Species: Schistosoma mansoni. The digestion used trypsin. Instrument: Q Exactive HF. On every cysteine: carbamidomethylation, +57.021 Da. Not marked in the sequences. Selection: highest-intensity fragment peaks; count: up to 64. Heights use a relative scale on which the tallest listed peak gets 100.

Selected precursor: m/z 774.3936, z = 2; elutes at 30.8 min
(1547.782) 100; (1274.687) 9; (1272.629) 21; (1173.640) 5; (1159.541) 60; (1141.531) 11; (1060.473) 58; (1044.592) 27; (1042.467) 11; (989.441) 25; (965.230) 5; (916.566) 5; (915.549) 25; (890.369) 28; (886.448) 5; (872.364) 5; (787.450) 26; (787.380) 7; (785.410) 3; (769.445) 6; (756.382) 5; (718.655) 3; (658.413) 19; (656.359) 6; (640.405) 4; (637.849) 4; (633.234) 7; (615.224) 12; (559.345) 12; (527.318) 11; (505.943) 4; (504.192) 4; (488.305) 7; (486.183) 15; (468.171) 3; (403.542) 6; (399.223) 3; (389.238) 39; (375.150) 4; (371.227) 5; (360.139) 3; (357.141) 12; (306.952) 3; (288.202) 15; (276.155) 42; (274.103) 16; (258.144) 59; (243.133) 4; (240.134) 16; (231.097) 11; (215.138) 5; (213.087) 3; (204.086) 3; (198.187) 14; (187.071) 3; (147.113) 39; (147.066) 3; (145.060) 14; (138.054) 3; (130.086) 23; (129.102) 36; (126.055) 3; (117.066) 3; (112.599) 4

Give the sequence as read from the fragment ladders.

The 2+ precursor at m/z 774.3936 corresponds to a neutral mass of 1546.773 Da.

Beginning at water plus a proton (19.018), read the y ions from the C-terminus:
y1 147.113: +128.095 = K
y2 276.155: +129.042 = E
y3 389.238: +113.083 = L/I
y4 488.305: +99.067 = V
y5 559.345: +71.040 = A
y6 658.413: +99.068 = V
y7 787.450: +129.037 = E
y8 915.549: +128.099 = K
y9 1044.592: +129.043 = E
y10 1173.640: +129.048 = E
y11 1274.687: +101.047 = T
MH+ exceeds the last y ion by 273.09, corresponding to a gap that fits S + W (order open)

b ions: N-terminus first, starting mass one proton (1.007):
b2 145.060: +144.053 = a gap that fits G + S (order open)
b3 274.103: +129.043 = E
b4 375.150: +101.047 = T
b5 504.192: +129.042 = E
b6 633.234: +129.042 = E
b8 890.369: +257.135 = a gap that fits A + W, or E + K, or R + T (order open)
b9 989.441: +99.072 = V
b10 1060.473: +71.032 = A
b11 1159.541: +99.068 = V
b12 1272.629: +113.088 = L/I
Subtract the last b ion from the whole peptide (MH+, less water): 257.14 = a gap that fits E + K, or R + T (order open)

That gives <gap 144.053>ETEEKEVAVLEK; these steps do not settle the rest. Any L could be I.

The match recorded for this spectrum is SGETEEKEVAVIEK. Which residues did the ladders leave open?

- SG: calculated 144.053, observed 144.053
The peptide's calculated mass is 1546.773 Da.

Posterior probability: 0.99
Labelled peaks:
a2 117.066
y1-H2O 129.102
y1-NH3 130.086
b2 145.060
y1 147.113
internal GE 187.071
internal ET-H2O 213.087
internal IE-CO 215.138
internal ET 231.097
internal IE 243.133
y2-H2O 258.144
b3 274.103
y2 276.155
b4-H2O 357.141
internal ETE 360.139
y3-H2O 371.227
b4 375.150
y3 389.238
internal EVAV 399.223
b5-H2O 486.183
y4 488.305
b5 504.192
y5 559.345
b6-H2O 615.224
b6 633.234
y11(2+) 637.849
y6-H2O 640.405
y6 658.413
y7-H2O 769.445
y7 787.450
b8-H2O 872.364
b8 890.369
y8 915.549
b9 989.441
b10-H2O 1042.467
y9 1044.592
b10 1060.473
b11-H2O 1141.531
b11 1159.541
y10 1173.640
b12 1272.629
y11 1274.687
precursor 1547.782